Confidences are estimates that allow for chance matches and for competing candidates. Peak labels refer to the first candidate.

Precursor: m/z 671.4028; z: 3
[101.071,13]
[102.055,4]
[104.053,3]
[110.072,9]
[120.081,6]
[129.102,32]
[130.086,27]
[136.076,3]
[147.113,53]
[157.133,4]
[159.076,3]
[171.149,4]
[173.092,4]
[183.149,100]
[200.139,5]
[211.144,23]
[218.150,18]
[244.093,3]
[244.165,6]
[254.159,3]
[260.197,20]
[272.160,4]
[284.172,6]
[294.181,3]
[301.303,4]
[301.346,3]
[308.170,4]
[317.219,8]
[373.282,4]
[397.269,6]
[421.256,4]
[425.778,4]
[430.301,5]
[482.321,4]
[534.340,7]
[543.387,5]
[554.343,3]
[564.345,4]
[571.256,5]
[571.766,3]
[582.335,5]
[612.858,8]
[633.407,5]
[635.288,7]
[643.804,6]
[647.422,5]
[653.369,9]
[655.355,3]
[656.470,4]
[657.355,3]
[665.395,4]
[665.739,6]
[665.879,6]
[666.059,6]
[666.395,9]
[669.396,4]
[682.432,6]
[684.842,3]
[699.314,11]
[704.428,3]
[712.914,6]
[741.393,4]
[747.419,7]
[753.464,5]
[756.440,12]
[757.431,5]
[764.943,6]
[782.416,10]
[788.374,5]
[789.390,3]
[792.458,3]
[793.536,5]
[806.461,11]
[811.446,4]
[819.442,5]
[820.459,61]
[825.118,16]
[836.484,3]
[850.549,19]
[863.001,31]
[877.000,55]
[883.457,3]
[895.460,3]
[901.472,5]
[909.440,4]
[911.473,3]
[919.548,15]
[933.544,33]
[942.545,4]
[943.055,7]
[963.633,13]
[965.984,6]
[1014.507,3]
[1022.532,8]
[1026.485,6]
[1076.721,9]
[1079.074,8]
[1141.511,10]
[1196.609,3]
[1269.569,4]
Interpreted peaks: 820.459 is b15²⁺, 877.000 is b16²⁺, 147.113 is y1, 933.544 is b17²⁺, 129.102 is y1-H2O, 130.086 is y1-NH3, 260.197 is y2, 101.071 is immonium Q, 756.440 is b14²⁺, 612.858 is b11²⁺, 747.419 is b14-H2O²⁺, 682.432 is b6, 665.879 is y12²⁺, 712.914 is b13²⁺, 753.464 is b7, 669.396 is b12²⁺, 102.055 is immonium E, 811.446 is b15-H2O²⁺, 157.133 is a2, 272.160 is int AIS, 665.395 is p-H2O³⁺, 373.282 is y3, 836.484 is y15²⁺
Rank 1: ALRLVEAISRDLSSQLLK (confident, 99%)
Mods: none
Theoretical neutral mass: 2011.1790 Da
Precursor error: +3.8 ppm
Source protein: Cytoplasmic dynein 1 heavy chain 1 (Dync1h1, Q9JHU4)

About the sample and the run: Species of origin: Mus musculus. Conditions of this sample: strain: C57BL/10J; extract: SDS lysate, MED FASP LysC and trypsin digest. Proteolysis was carried out with trypsin. Instrument: Q Exactive HF, HCD.